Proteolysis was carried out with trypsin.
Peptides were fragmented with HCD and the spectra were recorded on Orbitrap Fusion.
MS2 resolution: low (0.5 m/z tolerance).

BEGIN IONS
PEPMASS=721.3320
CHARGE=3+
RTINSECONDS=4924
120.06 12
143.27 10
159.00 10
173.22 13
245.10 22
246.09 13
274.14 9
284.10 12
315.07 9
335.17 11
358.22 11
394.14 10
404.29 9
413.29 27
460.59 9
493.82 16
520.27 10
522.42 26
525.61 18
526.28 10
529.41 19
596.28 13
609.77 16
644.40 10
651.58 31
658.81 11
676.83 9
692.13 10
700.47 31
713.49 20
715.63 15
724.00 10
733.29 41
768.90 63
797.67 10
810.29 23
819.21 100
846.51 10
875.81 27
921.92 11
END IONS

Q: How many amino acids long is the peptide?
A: 19 residues in total.

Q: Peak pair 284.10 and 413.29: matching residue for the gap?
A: The separation is 129.19, consistent with glutamate (E) at residue mass 129.04.

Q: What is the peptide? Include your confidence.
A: (pyro)-QGDELTAYEEGWRDSPIGR
Probability: 99%
Lower-ranked matches: none

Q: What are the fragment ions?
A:
- y(14)^2, 819.21
- y(12)^2, 733.29
- y(11)^2, 651.58
- b(4), 413.29
- y(15)^2, 875.81
- y(9)^2, 522.42
- y(5), 529.41
- y(8)^2, 493.82
- parent-H2O^3, 715.63
- y(3)^2, 173.22
- b(3), 284.10
- b(5), 526.28
- immonium W, 159.00
- y(6), 644.40

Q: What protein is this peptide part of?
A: Electron transfer flavoprotein-ubiquinone oxidoreductase (KEC54_23795, A0AAX3WCS3), residues 365 to 383; number of other genes with the same peptide: 2.

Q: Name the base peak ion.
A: That's y(14)^2 at m/z 819.21, in other words the last 14 residues (TAYEEGWRDSPIGR), charge 2+.

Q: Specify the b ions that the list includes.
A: b3, b4 and b5.

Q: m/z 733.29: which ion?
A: Ion y(12)^2 is the peak at m/z 733.29: the last 12 residues (YEEGWRDSPIGR), charge 2+.